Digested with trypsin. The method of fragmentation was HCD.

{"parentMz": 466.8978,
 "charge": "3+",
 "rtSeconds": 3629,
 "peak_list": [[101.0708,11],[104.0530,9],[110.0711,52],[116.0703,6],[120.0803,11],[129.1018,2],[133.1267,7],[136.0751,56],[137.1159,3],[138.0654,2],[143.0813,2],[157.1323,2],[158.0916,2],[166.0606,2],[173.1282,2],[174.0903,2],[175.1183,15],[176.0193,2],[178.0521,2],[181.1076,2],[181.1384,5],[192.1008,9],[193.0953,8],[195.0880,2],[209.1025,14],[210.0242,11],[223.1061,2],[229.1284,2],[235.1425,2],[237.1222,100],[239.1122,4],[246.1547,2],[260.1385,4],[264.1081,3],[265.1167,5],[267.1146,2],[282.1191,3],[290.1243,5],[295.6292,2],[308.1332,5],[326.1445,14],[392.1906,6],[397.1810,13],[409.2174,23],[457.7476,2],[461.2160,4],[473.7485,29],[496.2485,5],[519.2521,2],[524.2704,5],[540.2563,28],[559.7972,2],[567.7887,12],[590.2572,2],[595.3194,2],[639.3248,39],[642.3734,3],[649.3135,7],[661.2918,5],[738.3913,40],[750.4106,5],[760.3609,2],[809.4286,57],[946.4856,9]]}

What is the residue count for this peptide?
12 residues in total.

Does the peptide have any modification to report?
No, nothing to report.

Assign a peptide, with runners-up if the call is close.
TYSTHAVVMYAR
Confidence in the match: confident
Not ruled out: n/a

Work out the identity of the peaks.
104.0530: immonium M
110.0711: immonium H
136.0751: immonium Y
158.0916: y1-NH3
175.1183: y1
181.1076: internal-HA-CO
209.1025: internal-HA
229.1284: y2-NH3
237.1222: a2
239.1122: internal-TH
246.1547: y2
265.1167: b2
295.6292: b5++
308.1332: internal-STH-H2O
326.1445: internal-STH
392.1906: y3-NH3
397.1810: internal-STHA
409.2174: y3
461.2160: p-NH3+++
473.7485: y8++
524.2704: y9++
540.2563: y4
567.7887: y10++
590.2572: b5
639.3248: y5
649.3135: y11++
661.2918: b6
738.3913: y6
760.3609: b7
809.4286: y7
946.4856: y8

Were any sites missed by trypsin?
Zero.

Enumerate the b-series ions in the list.
b2, b5, b6 and b7.

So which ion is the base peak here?
For m/z 237.1222, the assignment is a2: the first 2 residues (TY), charge 1+, minus CO.